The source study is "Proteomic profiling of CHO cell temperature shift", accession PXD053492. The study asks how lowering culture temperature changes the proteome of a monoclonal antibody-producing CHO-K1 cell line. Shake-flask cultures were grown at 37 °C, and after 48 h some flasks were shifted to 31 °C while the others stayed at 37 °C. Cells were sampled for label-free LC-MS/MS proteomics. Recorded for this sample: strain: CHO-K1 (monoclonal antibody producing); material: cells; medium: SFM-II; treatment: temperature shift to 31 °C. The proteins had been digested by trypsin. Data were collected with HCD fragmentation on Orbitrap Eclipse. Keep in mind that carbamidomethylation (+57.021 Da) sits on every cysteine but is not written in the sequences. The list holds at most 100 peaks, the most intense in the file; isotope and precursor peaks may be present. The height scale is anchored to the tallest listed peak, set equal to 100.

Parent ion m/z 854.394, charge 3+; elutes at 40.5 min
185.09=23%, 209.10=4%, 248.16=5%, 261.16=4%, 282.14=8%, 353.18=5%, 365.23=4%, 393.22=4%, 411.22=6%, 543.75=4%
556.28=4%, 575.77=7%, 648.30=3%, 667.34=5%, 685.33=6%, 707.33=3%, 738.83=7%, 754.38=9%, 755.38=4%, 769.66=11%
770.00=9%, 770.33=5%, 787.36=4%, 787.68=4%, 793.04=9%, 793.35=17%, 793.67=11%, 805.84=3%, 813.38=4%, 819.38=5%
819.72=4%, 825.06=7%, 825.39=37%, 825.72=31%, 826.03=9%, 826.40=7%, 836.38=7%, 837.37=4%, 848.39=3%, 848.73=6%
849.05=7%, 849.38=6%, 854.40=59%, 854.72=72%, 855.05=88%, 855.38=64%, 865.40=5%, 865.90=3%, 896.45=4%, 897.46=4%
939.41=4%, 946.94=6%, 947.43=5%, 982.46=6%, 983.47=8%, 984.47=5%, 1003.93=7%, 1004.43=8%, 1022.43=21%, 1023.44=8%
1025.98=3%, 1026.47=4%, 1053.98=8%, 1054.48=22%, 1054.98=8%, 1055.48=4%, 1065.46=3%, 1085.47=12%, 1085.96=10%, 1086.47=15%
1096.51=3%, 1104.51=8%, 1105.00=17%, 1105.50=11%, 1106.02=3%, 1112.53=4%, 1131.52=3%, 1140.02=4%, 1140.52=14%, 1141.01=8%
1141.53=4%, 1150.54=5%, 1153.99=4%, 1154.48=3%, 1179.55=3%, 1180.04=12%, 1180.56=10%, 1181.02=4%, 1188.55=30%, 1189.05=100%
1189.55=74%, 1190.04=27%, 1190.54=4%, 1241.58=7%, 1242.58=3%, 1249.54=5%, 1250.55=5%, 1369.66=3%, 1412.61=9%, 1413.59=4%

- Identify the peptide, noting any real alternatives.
  SPPATGSAYGSSQ(deam)KEESAASGGAAYTK
Reliability: fairly confident
Alternatives: none

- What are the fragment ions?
  248.16 [y2] | 411.22 [y3] | 667.34 [y7] | 754.38 [y8] | 896.45 [y10] | 983.47 [y11] | 1112.53 [y12] | 1241.58 [y13] | 1369.66 [y14] | 685.33 [y14(2+)] | 865.40 [y18(2+)] | 946.94 [y19(2+)] | 982.46 [y20(2+)] | 1025.98 [y21(2+)] | 1054.48 [y22(2+)] | 1105.00 [y23(2+)] | 1140.52 [y24(2+)] | 1189.05 [y25(2+)] | 185.09 [b2] | 282.14 [b3] | 353.18 [b4] | 393.22 [y3-H2O] | 1131.52 [y24-H2O(2+)] | 1180.04 [y25-H2O(2+)] | 939.41 [b20-NH3(2+)] | 848.39 [precursor-H2O(3+)] | 848.73 [precursor-NH3(3+)] | 755.38 [y8 M+1] | 865.90 [y18(2+) M+1] | 897.46 [y10 M+1] | 1054.98 [y22(2+) M+1] | 1055.48 [y22(2+) M+2] | 1105.50 [y23(2+) M+1] | 1180.56 [y25-H2O(2+) M+1] | 1189.55 [y25(2+) M+1] | 1242.58 [y13 M+1]

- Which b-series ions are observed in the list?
  b2, b3 and b4.

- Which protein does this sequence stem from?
  Thyroid hormone receptor-associated protein 3 (Thrap3, A0A8C2LF43), residues 320 to 346.

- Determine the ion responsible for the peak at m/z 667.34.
  The signal at m/z 667.34 is annotated y7: the last 7 residues (GGAAYTK), charge 1+.

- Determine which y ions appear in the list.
  y2, y3, y7, y8, y10, y11, y12, y13, y14, y18, y19, y20, y21, y22, y23, y24 and y25.